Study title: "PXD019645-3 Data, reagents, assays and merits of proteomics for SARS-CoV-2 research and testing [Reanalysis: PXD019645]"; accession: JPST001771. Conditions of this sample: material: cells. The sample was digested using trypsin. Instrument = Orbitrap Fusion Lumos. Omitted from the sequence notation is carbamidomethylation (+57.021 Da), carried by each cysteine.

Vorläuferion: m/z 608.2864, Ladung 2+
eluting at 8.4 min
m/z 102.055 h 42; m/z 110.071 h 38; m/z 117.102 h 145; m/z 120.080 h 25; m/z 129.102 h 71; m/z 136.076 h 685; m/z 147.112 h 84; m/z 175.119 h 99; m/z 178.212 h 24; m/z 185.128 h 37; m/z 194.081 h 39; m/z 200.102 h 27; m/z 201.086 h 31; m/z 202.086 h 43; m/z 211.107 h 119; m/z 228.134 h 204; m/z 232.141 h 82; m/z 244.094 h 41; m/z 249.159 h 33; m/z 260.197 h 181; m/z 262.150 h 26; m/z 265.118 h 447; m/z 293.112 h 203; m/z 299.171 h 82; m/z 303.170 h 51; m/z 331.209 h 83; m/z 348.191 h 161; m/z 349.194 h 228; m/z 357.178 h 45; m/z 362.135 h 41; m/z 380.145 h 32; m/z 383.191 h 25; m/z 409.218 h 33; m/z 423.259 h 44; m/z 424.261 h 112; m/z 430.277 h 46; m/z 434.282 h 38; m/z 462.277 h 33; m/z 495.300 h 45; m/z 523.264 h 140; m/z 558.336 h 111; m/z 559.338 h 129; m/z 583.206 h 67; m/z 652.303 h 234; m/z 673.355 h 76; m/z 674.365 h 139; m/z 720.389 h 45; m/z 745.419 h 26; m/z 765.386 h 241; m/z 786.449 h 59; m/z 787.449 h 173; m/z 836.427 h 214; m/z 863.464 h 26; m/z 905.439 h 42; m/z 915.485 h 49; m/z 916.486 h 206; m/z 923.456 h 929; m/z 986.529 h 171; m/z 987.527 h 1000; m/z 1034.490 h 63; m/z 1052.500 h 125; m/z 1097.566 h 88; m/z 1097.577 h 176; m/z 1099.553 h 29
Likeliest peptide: YESALENFSR (0.99)
Mods: none
Molecular formula: C53H78N14O19
Error: +1.2 ppm
Intensity explained: 45%
Cleavages seen: 9 of 9
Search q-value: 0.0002
Measured neutral mass: 1214.558 Da
Identified fragments: 102.055 imm. E, 120.080 imm. F, 136.076 imm. Y, 175.119 y1, 185.128 internal-AL, 244.094 internal-EN, 262.150 y2, 265.118 a2, 293.112 b2, 357.178 internal-LEN, 362.135 b3-H2O, 380.145 b3, 409.218 y3, 523.264 y4, 652.303 y5, 765.386 y6, 836.427 y7, 905.439 y8-H2O, 923.456 y8, 1034.490 y9-H2O, 1052.500 y9